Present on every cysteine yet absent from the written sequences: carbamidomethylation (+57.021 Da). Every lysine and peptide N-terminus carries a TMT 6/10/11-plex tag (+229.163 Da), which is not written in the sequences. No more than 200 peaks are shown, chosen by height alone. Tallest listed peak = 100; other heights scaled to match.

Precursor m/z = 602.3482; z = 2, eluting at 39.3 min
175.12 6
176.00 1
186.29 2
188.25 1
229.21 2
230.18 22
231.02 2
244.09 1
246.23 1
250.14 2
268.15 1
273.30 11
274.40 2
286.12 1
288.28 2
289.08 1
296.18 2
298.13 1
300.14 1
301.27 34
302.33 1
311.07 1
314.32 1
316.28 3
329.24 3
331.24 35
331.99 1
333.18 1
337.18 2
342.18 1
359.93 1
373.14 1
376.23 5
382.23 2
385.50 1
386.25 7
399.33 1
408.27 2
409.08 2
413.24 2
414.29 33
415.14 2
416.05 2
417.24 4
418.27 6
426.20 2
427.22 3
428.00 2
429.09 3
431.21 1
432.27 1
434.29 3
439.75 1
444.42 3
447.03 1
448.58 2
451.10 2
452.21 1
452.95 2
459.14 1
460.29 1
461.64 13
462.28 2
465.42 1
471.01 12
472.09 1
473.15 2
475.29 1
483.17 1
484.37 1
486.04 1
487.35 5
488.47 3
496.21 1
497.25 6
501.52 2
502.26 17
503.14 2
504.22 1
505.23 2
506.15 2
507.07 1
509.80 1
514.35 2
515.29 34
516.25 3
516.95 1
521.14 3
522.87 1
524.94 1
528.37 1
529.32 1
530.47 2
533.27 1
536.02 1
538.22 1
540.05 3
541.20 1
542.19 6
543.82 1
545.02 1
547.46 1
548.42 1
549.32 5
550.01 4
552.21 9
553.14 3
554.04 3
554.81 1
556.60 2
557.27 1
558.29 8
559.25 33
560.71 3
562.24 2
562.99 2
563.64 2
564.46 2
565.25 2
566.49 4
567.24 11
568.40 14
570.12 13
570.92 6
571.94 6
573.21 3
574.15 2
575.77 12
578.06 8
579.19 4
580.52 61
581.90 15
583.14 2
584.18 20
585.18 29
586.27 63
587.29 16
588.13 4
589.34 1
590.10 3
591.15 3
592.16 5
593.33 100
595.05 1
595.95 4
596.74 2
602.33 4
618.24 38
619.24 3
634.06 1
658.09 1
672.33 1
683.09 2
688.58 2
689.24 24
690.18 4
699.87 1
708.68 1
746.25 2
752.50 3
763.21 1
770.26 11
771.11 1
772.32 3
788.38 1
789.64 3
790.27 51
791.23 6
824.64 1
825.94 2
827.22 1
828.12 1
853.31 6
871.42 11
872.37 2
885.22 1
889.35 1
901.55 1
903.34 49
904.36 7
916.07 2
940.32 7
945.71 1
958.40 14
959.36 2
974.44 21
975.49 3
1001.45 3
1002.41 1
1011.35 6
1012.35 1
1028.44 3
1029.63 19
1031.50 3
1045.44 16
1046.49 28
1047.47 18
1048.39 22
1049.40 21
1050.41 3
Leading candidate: ALTAPSTSAR
Reliability: confident, 99%
Modified residues: only the fixed ones
Monoisotopic mass: 1202.6822 Da
Mass error: -0.3 ppm
Share of listed intensity explained: 45%
Bond coverage: 9 of 9
Species: Mus musculus
Residues the ladder does not order: none
Annotation: 175.12 (y1); 273.30 (a1); 301.27 (b1); 386.25 (a2); 414.29 (b2); 415.14 (b2 M+1); 434.29 (y4); 487.35 (a3); 497.25 (b3-H2O); 515.29 (b3); 516.25 (b3 M+1); 521.14 (y5); 558.29 (a4); 568.40 (b4-H2O); 586.27 (b4); 587.29 (b4 M+1); 593.33 (precursor-H2O 2+); 618.24 (y6); 619.24 (y6 M+1); 689.24 (y7); 690.18 (y7 M+1); 770.26 (b6); 771.11 (b6 M+1); 772.32 (y8-H2O); 790.27 (y8); 791.23 (y8 M+1); 871.42 (b7); 872.37 (b7 M+1); 903.34 (y9); 904.36 (y9 M+1); 958.40 (b8); 959.36 (b8 M+1); 1029.63 (b9)

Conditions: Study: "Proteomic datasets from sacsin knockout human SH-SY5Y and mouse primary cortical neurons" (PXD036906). Derived from Mus musculus. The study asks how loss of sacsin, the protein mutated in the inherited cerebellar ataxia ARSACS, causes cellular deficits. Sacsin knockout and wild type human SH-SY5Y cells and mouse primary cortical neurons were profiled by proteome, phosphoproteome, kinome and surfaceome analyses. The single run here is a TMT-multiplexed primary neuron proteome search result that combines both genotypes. The protease here was trypsin. Ions fragmented via CID. MS2 resolution: low (0.5 m/z tolerance).